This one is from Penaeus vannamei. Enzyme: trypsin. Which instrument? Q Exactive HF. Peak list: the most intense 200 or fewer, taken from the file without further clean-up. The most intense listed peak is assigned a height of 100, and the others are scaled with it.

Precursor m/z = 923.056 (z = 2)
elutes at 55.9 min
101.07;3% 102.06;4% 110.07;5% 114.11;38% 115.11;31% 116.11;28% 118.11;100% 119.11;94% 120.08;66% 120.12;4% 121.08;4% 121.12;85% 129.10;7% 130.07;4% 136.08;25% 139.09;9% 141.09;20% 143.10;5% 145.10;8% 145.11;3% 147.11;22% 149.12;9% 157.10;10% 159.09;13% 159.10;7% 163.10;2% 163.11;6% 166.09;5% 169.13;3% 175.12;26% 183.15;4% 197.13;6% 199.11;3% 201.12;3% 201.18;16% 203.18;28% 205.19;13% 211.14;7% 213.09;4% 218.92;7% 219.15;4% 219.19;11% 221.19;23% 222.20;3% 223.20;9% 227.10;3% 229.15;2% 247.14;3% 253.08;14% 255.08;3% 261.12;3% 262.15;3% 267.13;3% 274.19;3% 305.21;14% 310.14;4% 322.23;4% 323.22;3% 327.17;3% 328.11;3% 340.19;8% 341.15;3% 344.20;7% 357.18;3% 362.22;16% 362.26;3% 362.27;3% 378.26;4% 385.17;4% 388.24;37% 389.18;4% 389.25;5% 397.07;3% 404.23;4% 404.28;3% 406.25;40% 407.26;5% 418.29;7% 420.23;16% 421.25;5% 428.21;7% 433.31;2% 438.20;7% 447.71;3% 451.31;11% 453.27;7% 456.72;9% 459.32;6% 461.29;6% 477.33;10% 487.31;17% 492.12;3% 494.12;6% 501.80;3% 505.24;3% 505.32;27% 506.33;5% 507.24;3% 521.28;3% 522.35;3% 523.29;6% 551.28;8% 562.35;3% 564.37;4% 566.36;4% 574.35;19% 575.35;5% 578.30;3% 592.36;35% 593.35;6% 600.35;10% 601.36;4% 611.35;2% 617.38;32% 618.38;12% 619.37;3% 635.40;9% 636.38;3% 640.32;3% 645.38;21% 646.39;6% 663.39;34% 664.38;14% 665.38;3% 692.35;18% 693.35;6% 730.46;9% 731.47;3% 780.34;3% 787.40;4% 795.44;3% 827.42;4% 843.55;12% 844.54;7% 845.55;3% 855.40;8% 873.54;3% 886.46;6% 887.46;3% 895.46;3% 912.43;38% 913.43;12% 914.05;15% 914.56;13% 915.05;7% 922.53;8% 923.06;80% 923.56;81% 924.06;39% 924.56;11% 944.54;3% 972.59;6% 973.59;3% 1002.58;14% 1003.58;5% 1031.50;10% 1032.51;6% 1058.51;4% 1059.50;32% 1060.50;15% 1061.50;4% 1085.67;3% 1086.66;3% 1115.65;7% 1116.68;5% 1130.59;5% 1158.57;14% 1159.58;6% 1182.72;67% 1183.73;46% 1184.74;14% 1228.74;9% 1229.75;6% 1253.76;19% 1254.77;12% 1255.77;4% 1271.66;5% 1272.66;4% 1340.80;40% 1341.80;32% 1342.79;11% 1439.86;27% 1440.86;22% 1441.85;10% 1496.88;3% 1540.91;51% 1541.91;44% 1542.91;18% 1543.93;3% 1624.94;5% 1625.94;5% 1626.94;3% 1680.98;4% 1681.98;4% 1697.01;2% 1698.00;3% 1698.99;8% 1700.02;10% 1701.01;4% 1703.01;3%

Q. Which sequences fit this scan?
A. [iTRAQ8plex]-TVSAPLEIIPVFVR (very high)

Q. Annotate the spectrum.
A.
- y1, 175.12
- y2, 274.19
- y3, 421.25
- y5, 617.38
- y6, 730.46
- y7, 843.55
- y8, 972.59
- y9, 1085.67
- y10, 1182.72
- y11, 1253.76
- y12, 1340.80
- y13, 1439.86
- b1, 406.25
- b2, 505.32
- b3, 592.36
- b4, 663.39
- b6, 873.54
- b7, 1002.58
- b8, 1115.65
- b9, 1228.74
- y3-NH3, 404.23
- y5-NH3, 600.35
- b2-H2O, 487.31
- b3-H2O, 574.35
- b4-H2O, 645.38
- a1, 378.26
- a2, 477.33
- a3, 564.37
- a4, 635.40
- precursor-H2O++, 914.05
- precursor++, 923.06
- int PV-CO, 169.13
- int PL-CO, 183.15
- int PV, 197.13
- int PL, 211.14
- int VF-CO, 219.15
- int VF, 247.14
- int PLE, 340.19
- int PVF, 344.20
- int PLEI, 453.27
- int PLEII, 566.36
- imm E, 102.06
- reporter, 114.11
- reporter, 115.11
- reporter, 116.11
- reporter, 118.11
- reporter, 119.11
- reporter, 120.12
- reporter, 121.12
- b1 13C, 407.26
- b2 13C, 506.33
- b3-H2O 13C, 575.35
- b3 13C, 593.35
- y5-NH3 13C, 601.36
- y5 13C, 618.38
- b4-H2O 13C, 646.39
- y6 13C, 731.47
- precursor++ 13C, 923.56
- precursor++ 13C2, 924.06
- precursor++ 13C3, 924.56
- y8 13C, 973.59
- b7 13C, 1003.58
- y10 13C, 1183.73
- y10 13C2, 1184.74
- y12 13C, 1341.80
- y13 13C, 1440.86

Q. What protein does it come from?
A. Alpha glucosidase (glu, Q9NFY8), residues 766 to 779; the same sequence is also encoded elsewhere (other genes: 1).